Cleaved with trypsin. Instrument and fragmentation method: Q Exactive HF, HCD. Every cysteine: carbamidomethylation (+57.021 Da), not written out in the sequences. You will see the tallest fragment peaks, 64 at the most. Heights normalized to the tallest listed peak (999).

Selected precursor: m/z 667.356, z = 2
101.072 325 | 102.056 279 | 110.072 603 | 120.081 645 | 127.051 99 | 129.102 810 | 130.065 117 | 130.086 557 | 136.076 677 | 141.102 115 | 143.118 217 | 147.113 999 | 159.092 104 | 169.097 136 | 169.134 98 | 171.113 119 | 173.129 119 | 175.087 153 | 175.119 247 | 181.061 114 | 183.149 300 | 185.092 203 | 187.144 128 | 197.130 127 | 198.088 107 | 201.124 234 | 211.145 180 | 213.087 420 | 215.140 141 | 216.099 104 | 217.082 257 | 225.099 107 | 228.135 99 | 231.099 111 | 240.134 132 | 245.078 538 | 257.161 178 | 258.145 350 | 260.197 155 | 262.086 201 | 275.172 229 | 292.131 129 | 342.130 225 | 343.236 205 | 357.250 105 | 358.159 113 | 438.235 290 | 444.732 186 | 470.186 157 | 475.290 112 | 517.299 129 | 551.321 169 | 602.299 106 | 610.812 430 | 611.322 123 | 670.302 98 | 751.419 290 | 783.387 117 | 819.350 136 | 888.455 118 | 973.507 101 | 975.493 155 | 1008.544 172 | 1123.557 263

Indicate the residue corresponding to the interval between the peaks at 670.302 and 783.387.
Here the gap is 113.085, a match for leucine or isoleucine (L/I) with its residue mass of 113.084.

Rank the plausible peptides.
LPDEQSLLYQK 99%

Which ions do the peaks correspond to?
{"101.072": "immonium Q", "102.056": "immonium E", "129.102": "y1-18", "130.086": "y1-17", "136.076": "immonium Y", "147.113": "y1", "183.149": "a2", "211.145": "b2", "257.161": "y2-18", "258.145": "y2-17", "275.172": "y2", "342.130": "int(PDE)", "438.235": "y3", "470.186": "int(PDEQ)", "551.321": "y4", "602.299": "y10-17^2+", "610.812": "y10^2+", "670.302": "b6", "783.387": "b7", "1008.544": "y8", "1123.557": "y9"}

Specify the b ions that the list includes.
b2, b6 and b7.

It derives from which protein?
Tetraspanin-21 (tsp-21, Q5WRN1, Caenorhabditis elegans), residues 199 to 209.

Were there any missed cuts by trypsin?
No missed sites.